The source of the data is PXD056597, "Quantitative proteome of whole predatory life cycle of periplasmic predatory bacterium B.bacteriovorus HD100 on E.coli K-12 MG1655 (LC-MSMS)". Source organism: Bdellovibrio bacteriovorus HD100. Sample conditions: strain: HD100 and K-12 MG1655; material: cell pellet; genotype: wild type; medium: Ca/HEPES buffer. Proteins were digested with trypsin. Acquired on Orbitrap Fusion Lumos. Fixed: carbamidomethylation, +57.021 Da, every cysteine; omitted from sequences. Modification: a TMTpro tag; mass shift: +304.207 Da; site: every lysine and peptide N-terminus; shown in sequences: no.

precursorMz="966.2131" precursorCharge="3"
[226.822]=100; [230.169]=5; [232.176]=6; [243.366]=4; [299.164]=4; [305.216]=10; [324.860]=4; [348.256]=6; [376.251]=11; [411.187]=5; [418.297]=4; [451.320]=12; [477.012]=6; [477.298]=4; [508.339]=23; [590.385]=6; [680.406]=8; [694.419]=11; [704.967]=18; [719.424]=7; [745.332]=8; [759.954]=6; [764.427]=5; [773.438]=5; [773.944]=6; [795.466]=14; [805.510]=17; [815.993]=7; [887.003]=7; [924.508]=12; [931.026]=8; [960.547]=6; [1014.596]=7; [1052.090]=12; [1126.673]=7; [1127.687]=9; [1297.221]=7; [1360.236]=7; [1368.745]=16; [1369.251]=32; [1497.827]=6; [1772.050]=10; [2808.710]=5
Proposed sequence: ATIESYKGSINSLETWGK [0.99]
Calculated mass: 2895.6164 Da | Explained intensity: 30% | Bonds covered: 11 of 17 | Protein: Small ribosomal subunit protein bS6 (rpsF, Q6MRP3) | Species: Bdellovibrio bacteriovorus | Residues the ladder does not order: S5-S9, I10-N11, S12-L13
Explained peaks:
tag ion	305.216
a1	348.256
b1	376.251
y1	451.320
b2	477.298
y2	508.339
b3	590.385
y3	694.419
b4	719.424
b9-18^2+	764.427
b9^2+	773.438
b9^2+ isotope	773.944
y4	795.466
b11^2+	887.003
y5	924.508